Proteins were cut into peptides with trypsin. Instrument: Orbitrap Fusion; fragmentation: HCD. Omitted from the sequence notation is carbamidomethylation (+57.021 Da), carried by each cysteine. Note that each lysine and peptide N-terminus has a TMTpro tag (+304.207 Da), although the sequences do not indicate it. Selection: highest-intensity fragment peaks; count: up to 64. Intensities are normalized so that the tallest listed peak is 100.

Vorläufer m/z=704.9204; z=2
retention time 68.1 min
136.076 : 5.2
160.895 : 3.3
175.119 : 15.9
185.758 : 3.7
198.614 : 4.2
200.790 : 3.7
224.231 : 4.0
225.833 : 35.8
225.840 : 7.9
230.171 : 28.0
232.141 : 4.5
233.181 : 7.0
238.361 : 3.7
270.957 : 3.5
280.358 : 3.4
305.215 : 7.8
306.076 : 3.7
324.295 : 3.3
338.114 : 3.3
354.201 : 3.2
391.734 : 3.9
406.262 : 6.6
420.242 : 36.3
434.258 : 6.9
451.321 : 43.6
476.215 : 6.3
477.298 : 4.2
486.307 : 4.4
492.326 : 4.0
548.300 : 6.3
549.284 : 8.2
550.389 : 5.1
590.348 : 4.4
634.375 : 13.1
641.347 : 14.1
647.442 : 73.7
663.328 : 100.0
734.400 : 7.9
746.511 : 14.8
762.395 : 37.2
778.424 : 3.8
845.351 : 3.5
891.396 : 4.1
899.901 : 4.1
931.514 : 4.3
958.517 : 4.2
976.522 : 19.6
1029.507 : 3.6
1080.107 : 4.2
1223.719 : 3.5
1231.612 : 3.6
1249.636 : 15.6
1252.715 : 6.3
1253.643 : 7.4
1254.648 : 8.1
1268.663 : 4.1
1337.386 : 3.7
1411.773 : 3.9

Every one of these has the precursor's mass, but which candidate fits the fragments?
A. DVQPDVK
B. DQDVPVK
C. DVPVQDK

Option B.

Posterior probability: 0.98
Ion assignments: 451.32 y1; 550.39 y2; 647.44 y3; 746.51 y4; 420.24 b1; 548.30 b2; 663.33 b3; 762.40 b4; 958.52 b6; 734.40 a4; 305.22 cleaved tag